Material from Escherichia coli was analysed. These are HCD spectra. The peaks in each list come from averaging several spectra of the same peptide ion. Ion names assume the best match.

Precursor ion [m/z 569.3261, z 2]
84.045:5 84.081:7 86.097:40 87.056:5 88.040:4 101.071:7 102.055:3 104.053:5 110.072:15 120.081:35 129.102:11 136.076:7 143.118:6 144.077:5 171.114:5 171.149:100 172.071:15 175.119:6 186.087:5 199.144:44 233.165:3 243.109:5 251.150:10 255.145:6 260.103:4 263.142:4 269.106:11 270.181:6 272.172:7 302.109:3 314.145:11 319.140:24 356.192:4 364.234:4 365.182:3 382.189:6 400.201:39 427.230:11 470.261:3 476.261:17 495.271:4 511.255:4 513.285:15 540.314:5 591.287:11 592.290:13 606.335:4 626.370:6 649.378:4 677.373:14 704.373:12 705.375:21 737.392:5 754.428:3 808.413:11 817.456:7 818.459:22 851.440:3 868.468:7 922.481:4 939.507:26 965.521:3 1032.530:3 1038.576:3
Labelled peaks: 263.142 [y_2 +ML], 400.201 [y_3 +H], 513.285 [y_4 +I], 626.370 [y_5 +I], 754.428 [y_6 +Q], 868.468 [y_7 +N], 939.507 [y_8 +A], 470.261 [y_8^2], 1038.576 [y_9 +V], 199.144 [b_2 +VV], 270.181 [b_3 +A], 382.189 [y_3-H2O], 495.271 [y_4-H2O], 851.440 [y_7-NH3], 922.481 [y_8-NH3], 171.149 [a_2], 143.118 [internal-VA-CO], 171.114 [internal-VA], 186.087 [internal-AN], 243.109 [internal-NQ], 251.150 [internal-IH], 269.106 [internal-HM], 314.145 [internal-ANQ], 356.192 [internal-NQI], 364.234 [internal-IIH], 427.230 [internal-ANQI], 84.045 [imm Q-NH3], 86.097 [imm L/I], 87.056 [imm N], 101.071 [imm Q], 104.053 [imm M], 110.072 [imm H]
Candidate peptides:
- VVANQIIHML (confidence 99%)
Modifications: none
Calculated monoisotopic mass: 1136.6376 Da
Residues the ladder does not order: M9-L10